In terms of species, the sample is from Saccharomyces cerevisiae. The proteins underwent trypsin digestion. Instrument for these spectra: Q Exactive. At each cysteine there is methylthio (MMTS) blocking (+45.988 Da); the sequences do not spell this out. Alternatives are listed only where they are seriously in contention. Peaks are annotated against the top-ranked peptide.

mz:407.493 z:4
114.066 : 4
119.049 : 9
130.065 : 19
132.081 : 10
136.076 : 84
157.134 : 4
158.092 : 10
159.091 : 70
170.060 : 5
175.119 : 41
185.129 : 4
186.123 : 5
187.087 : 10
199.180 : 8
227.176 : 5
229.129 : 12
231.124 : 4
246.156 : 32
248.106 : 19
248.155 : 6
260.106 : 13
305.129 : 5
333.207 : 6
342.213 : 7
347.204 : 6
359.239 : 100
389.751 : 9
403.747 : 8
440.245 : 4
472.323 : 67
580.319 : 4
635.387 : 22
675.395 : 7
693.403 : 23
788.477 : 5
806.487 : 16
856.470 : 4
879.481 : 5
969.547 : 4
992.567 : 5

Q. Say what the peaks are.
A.
- 175.119: y1 +R
- 246.156: y2 +A
- 359.239: y3 +L
- 472.323: y4 +L
- 635.387: y5 +Y
- 186.123: b2 +GK
- 580.319: b6
- 693.403: b7 +L
- 347.204: b7++
- 806.487: b8 +I
- 403.747: b8++
- 992.567: b9 +W
- 158.092: y1-NH3
- 229.129: y2-NH3
- 342.213: y3-NH3
- 675.395: b7-H2O
- 788.477: b8-H2O
- 157.134: internal-LA-CO
- 185.129: internal-LA
- 199.180: internal-LI-CO
- 227.176: internal-LI
- 136.076: Imm-Y
- 159.091: Imm-W

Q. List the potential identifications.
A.
  GKHSIGLIWYLLAR	near certain

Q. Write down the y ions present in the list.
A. y1, y2, y3, y4 and y5.